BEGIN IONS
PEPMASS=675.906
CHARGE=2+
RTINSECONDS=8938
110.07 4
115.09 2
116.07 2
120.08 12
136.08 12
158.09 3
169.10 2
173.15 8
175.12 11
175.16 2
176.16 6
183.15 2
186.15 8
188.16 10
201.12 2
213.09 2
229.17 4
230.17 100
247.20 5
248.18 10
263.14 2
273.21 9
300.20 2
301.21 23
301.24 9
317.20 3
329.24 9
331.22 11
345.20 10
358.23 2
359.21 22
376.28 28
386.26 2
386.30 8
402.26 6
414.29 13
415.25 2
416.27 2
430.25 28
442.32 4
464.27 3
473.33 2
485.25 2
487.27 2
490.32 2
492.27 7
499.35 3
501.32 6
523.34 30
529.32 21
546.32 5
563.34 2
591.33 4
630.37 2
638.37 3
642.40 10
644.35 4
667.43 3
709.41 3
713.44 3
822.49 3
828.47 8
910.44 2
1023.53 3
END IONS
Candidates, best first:
  (+229.16)-EAVLADFK(+229.16): near certain, 99%
Modifications: a TMT 6/10/11-plex tag on the N-terminus and a TMT 6/10/11-plex tag on K8; Elemental formula: C57[13C]8H105N11[15N]2O17; Calculated monoisotopic mass: 1349.7960 Da; Matched intensity: 55%; Bonds covered: 7 of 7; Residues whose order the peaks leave open: none
Peak assignments: immonium F at 120.08, tag ion at 230.17, a1 at 331.22, b1 at 359.21, y1 at 376.28, a2 at 402.26, b2 at 430.25, a3 at 501.32, y2 at 523.34, b3 at 529.32, y3 at 638.37, b4 at 642.40, y4 at 709.41, b5 at 713.44, y5 at 822.49, b6 at 828.47
Likely co-fragmented peptide: (+229.16)-VLGPAAEFYR (2+, m/z 676.38): y1 at 175.12, b2 at 442.32, y3 at 485.25, b3 at 499.35, b5 at 667.43, y8 at 910.44, y9 at 1023.53

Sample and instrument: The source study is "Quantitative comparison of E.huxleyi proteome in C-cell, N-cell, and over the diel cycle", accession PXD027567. Sample organism: Emiliania huxleyi. Digestion enzyme: trypsin. Acquired on Q Exactive HF with HCD.